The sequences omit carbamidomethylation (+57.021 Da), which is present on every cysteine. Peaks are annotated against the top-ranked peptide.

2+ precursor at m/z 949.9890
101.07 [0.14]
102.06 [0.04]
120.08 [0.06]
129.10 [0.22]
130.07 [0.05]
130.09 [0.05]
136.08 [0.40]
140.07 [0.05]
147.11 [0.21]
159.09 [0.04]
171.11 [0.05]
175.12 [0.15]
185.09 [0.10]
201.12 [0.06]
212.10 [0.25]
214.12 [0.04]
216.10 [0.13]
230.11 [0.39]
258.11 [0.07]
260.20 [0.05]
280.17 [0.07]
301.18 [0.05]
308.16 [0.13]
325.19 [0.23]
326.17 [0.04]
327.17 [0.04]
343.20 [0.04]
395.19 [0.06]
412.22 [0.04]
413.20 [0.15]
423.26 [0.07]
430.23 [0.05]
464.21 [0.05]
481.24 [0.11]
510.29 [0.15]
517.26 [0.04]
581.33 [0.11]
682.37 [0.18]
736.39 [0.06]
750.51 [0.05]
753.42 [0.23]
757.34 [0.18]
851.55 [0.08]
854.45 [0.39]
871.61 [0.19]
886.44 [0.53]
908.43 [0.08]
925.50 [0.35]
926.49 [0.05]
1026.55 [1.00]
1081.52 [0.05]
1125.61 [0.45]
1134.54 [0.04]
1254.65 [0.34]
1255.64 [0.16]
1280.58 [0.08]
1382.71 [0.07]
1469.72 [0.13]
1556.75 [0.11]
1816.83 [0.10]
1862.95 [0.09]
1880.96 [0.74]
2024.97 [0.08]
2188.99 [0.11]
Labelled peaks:
y1	147.11
y2	260.20
y3	423.26
y4	510.29
y5	581.33
y6	682.37
y7	753.42
y8	854.45
y9	925.50
y10	1026.55
y11	1125.61
y12	1254.65
y13	1382.71
y14	1469.72
y15	1556.75
b2	230.11
b3	343.20
b4	430.23
b5	517.26
y1-H2O	129.10
y1-NH3	130.09
y7-NH3	736.39
b2-H2O	212.10
b3-H2O	325.19
b3-NH3	326.17
b4-H2O	412.22
b4-NH3	413.20
b7-NH3	757.34
a1	101.07
internal-LS	201.12
internal-SQ	216.10
internal-QE	258.11
imm(E)	102.06
imm(Y)	136.08
ID: QTLSSQEVTATATASYLK (99%)
Modified residues: none | Formula: C81H135N21O31 | Monoisotopic mass: 1897.9633 Da | Precursor error: +0.1 ppm | Intensity explained: 65% | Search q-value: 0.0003 | From protein: Variant surface glycoprotein MITAT 1.2 (P26332) | Residues: 111-128

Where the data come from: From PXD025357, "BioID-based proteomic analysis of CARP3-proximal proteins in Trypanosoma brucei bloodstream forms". Material from Trypanosoma brucei was analysed. The enzyme used for digestion was trypsin. The instrument in this experiment was Q Exactive. Fragments with a clear isotope pattern were recalculated as singly charged ions.